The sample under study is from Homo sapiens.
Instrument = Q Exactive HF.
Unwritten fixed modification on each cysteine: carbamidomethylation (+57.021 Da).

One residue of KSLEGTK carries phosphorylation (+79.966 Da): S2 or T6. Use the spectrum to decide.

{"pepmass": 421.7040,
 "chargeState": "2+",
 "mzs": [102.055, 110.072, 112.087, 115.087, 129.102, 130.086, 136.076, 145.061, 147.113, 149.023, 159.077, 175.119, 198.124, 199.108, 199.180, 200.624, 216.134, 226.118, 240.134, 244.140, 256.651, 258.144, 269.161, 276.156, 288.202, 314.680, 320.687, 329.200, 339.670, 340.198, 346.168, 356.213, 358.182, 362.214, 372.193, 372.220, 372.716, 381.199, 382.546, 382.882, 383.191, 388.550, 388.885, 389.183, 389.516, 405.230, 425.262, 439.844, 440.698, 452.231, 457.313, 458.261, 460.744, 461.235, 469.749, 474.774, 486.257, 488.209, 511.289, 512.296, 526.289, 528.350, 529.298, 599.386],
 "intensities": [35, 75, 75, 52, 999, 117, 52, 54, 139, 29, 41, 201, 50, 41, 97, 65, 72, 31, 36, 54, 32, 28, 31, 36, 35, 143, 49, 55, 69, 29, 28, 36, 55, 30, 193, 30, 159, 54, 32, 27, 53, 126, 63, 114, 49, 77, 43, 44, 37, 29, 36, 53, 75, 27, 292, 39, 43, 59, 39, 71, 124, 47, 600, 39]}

The site is T6, and the peptide is written KSLEGT[Phospho]K. T6 accounts for b2 at 216.134, b5++ at 258.144 and b4 at 458.261, which S2 cannot do.

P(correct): 95%
Annotation: 147.113 y1; 216.134 b2; 458.261 b4; 258.144 b5++; 129.102 y1-H2O; 130.086 y1-NH3; 529.298 y5-H3PO4; 198.124 b2-H2O; 199.108 b2-NH3; 372.716 precursor-H3PO4++; 102.055 immonium E